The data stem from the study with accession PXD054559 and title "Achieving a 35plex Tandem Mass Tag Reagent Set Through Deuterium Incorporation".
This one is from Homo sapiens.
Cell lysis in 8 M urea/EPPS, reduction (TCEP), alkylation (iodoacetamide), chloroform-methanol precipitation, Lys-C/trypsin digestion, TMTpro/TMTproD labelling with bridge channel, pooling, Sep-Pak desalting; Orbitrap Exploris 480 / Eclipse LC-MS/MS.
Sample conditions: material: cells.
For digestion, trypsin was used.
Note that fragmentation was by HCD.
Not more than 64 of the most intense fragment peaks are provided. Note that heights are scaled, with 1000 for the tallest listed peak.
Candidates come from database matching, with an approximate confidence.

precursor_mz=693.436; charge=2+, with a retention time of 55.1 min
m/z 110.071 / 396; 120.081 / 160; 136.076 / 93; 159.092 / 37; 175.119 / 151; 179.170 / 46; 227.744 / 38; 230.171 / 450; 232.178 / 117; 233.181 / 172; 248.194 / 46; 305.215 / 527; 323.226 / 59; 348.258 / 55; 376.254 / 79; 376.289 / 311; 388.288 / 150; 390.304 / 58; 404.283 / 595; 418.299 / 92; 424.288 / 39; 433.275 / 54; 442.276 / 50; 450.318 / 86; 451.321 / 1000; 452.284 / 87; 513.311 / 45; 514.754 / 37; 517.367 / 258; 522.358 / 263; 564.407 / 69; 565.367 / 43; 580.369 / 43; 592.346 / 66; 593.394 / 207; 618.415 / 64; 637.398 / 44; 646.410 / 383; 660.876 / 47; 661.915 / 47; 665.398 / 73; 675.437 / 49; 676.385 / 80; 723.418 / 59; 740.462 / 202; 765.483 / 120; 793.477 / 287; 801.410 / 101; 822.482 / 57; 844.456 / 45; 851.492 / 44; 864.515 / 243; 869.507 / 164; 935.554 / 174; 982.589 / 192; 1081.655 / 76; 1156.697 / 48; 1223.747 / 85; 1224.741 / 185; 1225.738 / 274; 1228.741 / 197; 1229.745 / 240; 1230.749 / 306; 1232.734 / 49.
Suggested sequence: [TMTpro]-VIEFAAK[TMTpro] (confidence 0.99)
Molecular formula: C53[13C]14H110N10[15N]4O16 | Intensity explained: 52% | From protein: Condensin complex subunit 3 (NCAPG, Q9BPX3) | Order taken from the database: none
Peak labels:
ion	m/z
F immonium	120.081
intact tag	305.215
a1	376.289
b1	404.283
y1	451.321
b2	517.367
y2	522.358
y3	593.394
a3	618.415
b3	646.410
y4	740.462
a4	765.483
b4	793.477
y5-H2O	851.492
b5	864.515
y5	869.507
b6	935.554
y6	982.589